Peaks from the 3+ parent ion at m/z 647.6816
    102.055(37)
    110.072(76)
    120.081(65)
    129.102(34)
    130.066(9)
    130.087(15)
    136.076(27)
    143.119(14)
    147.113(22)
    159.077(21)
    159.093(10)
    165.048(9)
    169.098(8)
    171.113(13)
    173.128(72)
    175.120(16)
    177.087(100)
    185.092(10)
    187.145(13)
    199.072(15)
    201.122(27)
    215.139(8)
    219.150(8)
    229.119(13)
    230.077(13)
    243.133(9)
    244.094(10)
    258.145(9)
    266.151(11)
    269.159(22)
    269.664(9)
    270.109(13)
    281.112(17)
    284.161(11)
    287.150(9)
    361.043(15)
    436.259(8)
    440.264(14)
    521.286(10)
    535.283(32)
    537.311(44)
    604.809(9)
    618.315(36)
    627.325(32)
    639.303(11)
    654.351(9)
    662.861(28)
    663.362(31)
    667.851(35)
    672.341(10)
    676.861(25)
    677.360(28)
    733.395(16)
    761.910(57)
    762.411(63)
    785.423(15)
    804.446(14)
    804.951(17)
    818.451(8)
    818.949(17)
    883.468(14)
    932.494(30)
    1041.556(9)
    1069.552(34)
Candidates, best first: {"FRAPEALFHPSVLGLESA": "50%", "FRAPEALFHPSVIGLESA": "50%"}
The sequence fits with Ile and with Leu.
Fragment matches (first sequence): y2 177.087 | immonium H 110.072 | immonium F 120.081 | b14++ isotope 762.411 | b14++ 761.910 | immonium E 102.055 | b11-H2O++ 618.315 | b12-H2O++ 667.851 | b9 1069.552 | b11++ 627.325 | b9++ 535.283 | b8 932.494 | b12++ isotope 677.360 | b12++ 676.861 | y2-H2O 159.077 | b13++ 733.395 | b7 785.423 | internal LG-CO 143.119 | internal LG 171.113 | internal PSV 284.161 | internal PSV-H2O 266.151 | internal PS 185.092 | b6 672.341 | internal LE 243.133 | b2-NH3 287.150 | a9 1041.556 | internal LE-CO 215.139 | b15++ 818.451 | internal AP 169.098

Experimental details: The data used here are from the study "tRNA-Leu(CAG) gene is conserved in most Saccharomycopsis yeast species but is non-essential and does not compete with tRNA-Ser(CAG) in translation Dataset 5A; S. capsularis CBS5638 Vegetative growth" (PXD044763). The sample was sourced from Saccharomycopsis capsularis. Recorded for this sample: strain: CBS5638; material: cells; time: 3 days (vegetative growth); medium: YPD agar. Proteins were digested with trypsin. Spectra were acquired by HCD fragmentation; the instrument was Q Exactive.